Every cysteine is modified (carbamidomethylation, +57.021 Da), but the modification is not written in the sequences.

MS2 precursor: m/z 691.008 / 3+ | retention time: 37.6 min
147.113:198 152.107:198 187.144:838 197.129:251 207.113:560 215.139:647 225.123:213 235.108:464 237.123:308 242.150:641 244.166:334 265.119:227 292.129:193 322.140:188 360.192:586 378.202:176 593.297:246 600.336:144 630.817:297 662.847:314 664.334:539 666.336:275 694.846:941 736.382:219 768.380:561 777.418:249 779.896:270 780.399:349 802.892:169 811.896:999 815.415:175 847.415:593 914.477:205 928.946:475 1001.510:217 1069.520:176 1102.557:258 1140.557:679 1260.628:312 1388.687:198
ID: LTYASFGAGTTSHIAGEM[Oxidation]LK
Match confidence: confident, 99%
Formula: C91H143N23O30S | Intensity explained: 88% | Bond coverage: 14 of 19 | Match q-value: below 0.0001 | Protein's organism: Cupriavidus necator | Neutral mass: 2070.002 Da | Order not shown by the fragments: L1-T2, S5-F6, G9-T10, E17-L19
Annotation: {"147.113": "y1", "593.297": "y5", "664.334": "y6", "777.418": "y7", "914.477": "y8", "1001.510": "y9", "1102.557": "y10", "1260.628": "y12", "630.817": "y12²⁺", "666.336": "y13²⁺", "1388.687": "y14", "694.846": "y14²⁺", "811.896": "y16²⁺", "847.415": "y17²⁺", "928.946": "y18²⁺", "215.139": "b2", "378.202": "b3", "768.380": "b16²⁺", "600.336": "y6-CH4SO", "662.847": "y14-CH4SO²⁺", "779.896": "y16-CH4SO²⁺", "802.892": "y16-H2O²⁺", "815.415": "y17-CH4SO²⁺", "197.129": "b2-H2O", "360.192": "b3-H2O", "187.144": "a2", "207.113": "internal YA-CO", "235.108": "internal YA", "237.123": "internal TY-CO", "242.150": "internal IAG", "265.119": "internal TY", "292.129": "internal SFG", "322.140": "internal YAS", "780.399": "y16-CH4SO²⁺ 13C"}

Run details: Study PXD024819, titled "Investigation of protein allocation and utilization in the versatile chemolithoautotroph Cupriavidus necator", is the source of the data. Sample origin: Cupriavidus necator H16. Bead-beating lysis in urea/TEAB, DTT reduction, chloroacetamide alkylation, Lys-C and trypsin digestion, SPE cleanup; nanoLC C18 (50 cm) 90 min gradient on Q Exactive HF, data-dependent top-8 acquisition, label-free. Sample conditions: strain: H16 (DSM 428); genome: GCA_000009285.2; material: whole cells; setting: chemostat steady state; medium: minimal medium, ammonium limitation (fructose carbon source); dilution rate: 0.25 per hour. Peptides were generated by digestion with trypsin. How were the spectra acquired? On Q Exactive HF, using HCD.